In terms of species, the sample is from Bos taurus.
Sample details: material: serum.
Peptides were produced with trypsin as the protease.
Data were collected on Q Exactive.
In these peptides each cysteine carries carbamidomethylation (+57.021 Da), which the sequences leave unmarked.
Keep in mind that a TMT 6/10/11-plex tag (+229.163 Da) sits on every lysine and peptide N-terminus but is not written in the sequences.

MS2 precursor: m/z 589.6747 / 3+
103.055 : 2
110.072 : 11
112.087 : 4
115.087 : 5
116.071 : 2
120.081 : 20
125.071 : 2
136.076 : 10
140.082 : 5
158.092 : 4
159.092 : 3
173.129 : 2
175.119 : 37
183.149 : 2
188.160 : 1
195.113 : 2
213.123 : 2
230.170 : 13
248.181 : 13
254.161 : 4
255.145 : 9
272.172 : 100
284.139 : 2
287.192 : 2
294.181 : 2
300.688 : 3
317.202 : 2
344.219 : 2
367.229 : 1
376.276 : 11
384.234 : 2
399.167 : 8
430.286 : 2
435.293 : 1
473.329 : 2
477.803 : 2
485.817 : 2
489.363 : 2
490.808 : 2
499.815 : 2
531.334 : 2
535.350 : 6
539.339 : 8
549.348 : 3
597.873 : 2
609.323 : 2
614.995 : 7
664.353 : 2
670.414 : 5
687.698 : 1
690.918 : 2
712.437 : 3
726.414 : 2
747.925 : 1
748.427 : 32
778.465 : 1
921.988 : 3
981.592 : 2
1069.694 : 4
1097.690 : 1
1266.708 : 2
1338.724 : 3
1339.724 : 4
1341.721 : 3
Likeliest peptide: SLTRPLTVPWDPR
Confidence: 99%
Modified residues: only the fixed ones
Mass error: -1.1 ppm
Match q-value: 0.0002
Order taken from the database: P5-T7
Labelled peaks:
103.055 : 2 (?)
110.072 : 11 (?)
112.087 : 4 (immonium R-17)
115.087 : 5 (?)
116.071 : 2 (?)
120.081 : 20 (?)
125.071 : 2 (?)
136.076 : 10 (?)
140.082 : 5 (?)
158.092 : 4 (y1-17)
159.092 : 3 (immonium W)
173.129 : 2 (?)
175.119 : 37 (y1)
183.149 : 2 (?)
188.160 : 1 (?)
195.113 : 2 (?)
213.123 : 2 (?)
230.170 : 13 (tag ion)
248.181 : 13 (?)
254.161 : 4 (y2-18)
255.145 : 9 (y2-17)
272.172 : 100 (y2)
284.139 : 2 (int PW)
287.192 : 2 (?)
294.181 : 2 (?)
300.688 : 3 (?)
317.202 : 2 (b1)
344.219 : 2 (b4(2+))
367.229 : 1 (?)
376.276 : 11 (?)
384.234 : 2 (b5-17(2+))
399.167 : 8 (int PWD)
430.286 : 2 (b2)
435.293 : 1 (?)
473.329 : 2 (?)
477.803 : 2 (?)
485.817 : 2 (?)
489.363 : 2 (?)
490.808 : 2 (b7-18(2+))
499.815 : 2 (b7(2+))
531.334 : 2 (b3)
535.350 : 6 (?)
539.339 : 8 (?)
549.348 : 3 (b8(2+))
597.873 : 2 (b9(2+))
609.323 : 2 (?)
614.995 : 7 (?)
664.353 : 2 (?)
670.414 : 5 (b4-17)
687.698 : 1 (?)
690.918 : 2 (b10(2+))
712.437 : 3 (?)
726.414 : 2 (?)
747.925 : 1 (?)
748.427 : 32 (b11(2+))
778.465 : 1 (?)
921.988 : 3 (?)
981.592 : 2 (b7-17)
1069.694 : 4 (a8)
1097.690 : 1 (b8)
1266.708 : 2 (?)
1338.724 : 3 (?)
1339.724 : 4 (?)
1341.721 : 3 (?)